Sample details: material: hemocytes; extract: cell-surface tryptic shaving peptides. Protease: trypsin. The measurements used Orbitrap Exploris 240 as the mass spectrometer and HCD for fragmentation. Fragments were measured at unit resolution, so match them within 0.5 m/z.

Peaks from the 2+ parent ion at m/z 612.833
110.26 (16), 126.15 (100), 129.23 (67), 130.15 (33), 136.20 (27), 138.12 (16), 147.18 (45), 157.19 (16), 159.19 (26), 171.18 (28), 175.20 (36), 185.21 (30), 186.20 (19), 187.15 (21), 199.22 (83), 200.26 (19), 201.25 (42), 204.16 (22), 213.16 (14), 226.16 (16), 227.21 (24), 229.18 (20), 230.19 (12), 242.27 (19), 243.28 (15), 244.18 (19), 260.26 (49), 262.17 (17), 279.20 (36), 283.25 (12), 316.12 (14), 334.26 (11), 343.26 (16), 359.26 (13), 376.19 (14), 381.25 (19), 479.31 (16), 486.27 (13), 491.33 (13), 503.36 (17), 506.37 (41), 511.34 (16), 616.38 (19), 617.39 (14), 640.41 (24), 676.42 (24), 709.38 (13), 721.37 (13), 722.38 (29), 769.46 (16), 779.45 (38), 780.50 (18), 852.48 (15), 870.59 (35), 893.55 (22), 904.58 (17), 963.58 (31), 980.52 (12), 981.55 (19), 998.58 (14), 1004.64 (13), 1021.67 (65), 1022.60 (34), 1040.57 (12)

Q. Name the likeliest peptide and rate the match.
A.
1. LLQTEHQDLK: 0.99

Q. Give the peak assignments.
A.
ion	m/z
H immonium	110.26
y1-H2O	129.23
y1	147.18
a2	199.22
b2	227.21
y2-H2O	242.27
y2	260.26
y4-NH3	486.27
y4	503.36
y5	640.41
b6	722.38
y6	769.46
y7-H2O	852.48
y7	870.59
y8-H2O	980.52
y8-NH3	981.55
y8	998.58

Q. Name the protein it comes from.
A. Golgi integral membrane protein 4 isoform X1 (LOC100578253, A0A7M7GUX0), residues 118 to 127.

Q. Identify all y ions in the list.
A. y1, y2, y4, y5, y6, y7 and y8.

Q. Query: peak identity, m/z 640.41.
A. The identity of the m/z 640.41 peak is y5: the last 5 residues (HQDLK), charge 1+.

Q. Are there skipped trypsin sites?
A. None were missed.